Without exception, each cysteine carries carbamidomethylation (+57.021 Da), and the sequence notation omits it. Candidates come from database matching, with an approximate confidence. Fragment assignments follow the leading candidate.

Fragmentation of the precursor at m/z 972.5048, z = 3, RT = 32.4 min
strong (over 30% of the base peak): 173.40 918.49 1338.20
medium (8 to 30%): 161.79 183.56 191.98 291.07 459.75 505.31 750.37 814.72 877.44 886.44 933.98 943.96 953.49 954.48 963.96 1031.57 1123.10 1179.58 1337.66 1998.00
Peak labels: 918.49 (y8) | 459.75 (y8^2) | 1031.57 (y9 +L) | 1337.66 (y24^2) | 886.44 (b16^2) | 1998.00 (b18 +IL) | 943.96 (y17-NH3^2) | 877.44 (b16-H2O^2) | 933.98 (b17-H2O^2)
Peptide call: IQESDVIARPDPDSFTILPNQPHVAR
Conf.: 0.60

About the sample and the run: Taxonomy: Ferrimicrobium acidiphilum DSM 19497. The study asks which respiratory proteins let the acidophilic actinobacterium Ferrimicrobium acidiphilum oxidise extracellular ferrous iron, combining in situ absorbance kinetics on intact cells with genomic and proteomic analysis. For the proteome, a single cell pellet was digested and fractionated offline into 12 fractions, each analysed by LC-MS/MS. Experimental condition: strain: DSM 19497; material: cells. The proteins were cleaved with trypsin. The mass spectrometer used was Orbitrap Fusion, with HCD as the fragmentation method.